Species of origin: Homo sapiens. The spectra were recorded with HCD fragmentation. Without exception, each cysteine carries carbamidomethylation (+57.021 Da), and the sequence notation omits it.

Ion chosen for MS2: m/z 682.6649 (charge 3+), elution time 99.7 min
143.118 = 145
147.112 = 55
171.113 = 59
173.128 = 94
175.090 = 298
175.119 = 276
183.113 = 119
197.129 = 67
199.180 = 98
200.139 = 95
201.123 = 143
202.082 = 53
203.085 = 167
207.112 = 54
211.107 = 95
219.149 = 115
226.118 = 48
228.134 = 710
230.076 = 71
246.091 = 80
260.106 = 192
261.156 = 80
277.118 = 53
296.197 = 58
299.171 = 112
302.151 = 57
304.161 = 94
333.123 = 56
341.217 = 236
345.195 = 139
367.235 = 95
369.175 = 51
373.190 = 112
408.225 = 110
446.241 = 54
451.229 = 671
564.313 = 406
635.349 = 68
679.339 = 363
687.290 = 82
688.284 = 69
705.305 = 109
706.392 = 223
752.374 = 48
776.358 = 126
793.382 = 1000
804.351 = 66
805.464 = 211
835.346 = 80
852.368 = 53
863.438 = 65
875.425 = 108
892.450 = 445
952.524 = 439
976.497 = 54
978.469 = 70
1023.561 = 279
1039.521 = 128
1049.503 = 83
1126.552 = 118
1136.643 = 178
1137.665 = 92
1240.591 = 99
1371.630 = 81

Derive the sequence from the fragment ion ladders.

Taking the precursor at m/z 682.6649 with its charge of 3+, we get a neutral mass of 2044.973 Da.

From the C-terminus, the y series, with water plus one proton (19.018) as its origin:
y1 175.119: +156.101 = R
y2 304.161: +129.042 = E
y3 451.229: +147.068 = F
y4 564.313: +113.084 = L/I
y5 679.339: +115.026 = D
y6 793.382: +114.043 = N
y7 892.450: +99.068 = V
y8 1039.521: +147.071 = F
y9 1126.552: +87.031 = S
y10 1240.591: +114.039 = N
y11 1371.630: +131.039 = M
Remaining mass between the last y ion and MH+: 674.35 = an unread stretch

Partial sequence: [674.35 Da]MNSFVNDLFER. I and L are not distinguished.

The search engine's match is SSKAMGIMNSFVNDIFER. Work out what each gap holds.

SSKAMGI accounts for the 674.35 gap (calc. 674.342).
Calculated mass 2044.971 Da; observed 2044.973 Da.

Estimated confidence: 0.99
Labelled peaks: 175.119 [y1]; 304.161 [y2]; 451.229 [y3]; 226.118 [y3^2]; 564.313 [y4]; 679.339 [y5]; 793.382 [y6]; 892.450 [y7]; 1039.521 [y8]; 1126.552 [y9]; 1240.591 [y10]; 1371.630 [y11]; 776.358 [y6-NH3]; 875.425 [y7-NH3]; 260.106 [internal-AMG]; 302.151 [internal-MGI]; 333.123 [internal-MNS]; 373.190 [internal-AMGI]